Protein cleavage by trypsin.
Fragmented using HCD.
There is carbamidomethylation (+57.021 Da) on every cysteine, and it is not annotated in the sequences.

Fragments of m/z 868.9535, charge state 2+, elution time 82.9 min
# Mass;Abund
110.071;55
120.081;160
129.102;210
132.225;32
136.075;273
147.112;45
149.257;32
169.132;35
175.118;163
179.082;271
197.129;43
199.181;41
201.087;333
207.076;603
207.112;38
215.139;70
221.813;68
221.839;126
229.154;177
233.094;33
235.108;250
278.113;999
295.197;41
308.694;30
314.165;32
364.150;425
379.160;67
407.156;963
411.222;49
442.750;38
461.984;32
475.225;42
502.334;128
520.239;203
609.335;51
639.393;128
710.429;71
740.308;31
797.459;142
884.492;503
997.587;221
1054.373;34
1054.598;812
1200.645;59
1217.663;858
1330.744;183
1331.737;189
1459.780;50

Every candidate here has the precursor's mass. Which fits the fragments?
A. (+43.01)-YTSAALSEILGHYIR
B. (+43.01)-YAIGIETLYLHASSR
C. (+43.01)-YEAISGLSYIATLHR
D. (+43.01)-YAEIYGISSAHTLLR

The answer is (+43.01)-YAEIYGISSAHTLLR, option D.

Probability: 99%
Matched peaks: 110.071 imm. H; 136.075 imm. Y; 175.118 y1; 179.082 a1; 197.129 internal TL-H2O; 201.087 internal AE; 207.076 b1; 215.139 internal TL; 278.113 b2; 379.160 a3; 407.156 b3; 442.750 y8^2; 502.334 y4; 520.239 b4; 609.335 y11^2; 639.393 y5; 710.429 y6; 797.459 y7; 884.492 y8; 997.587 y9; 1054.598 y10; 1200.645 y11-NH3; 1217.663 y11; 1330.744 y12; 1331.737 y12 isotope; 1459.780 y13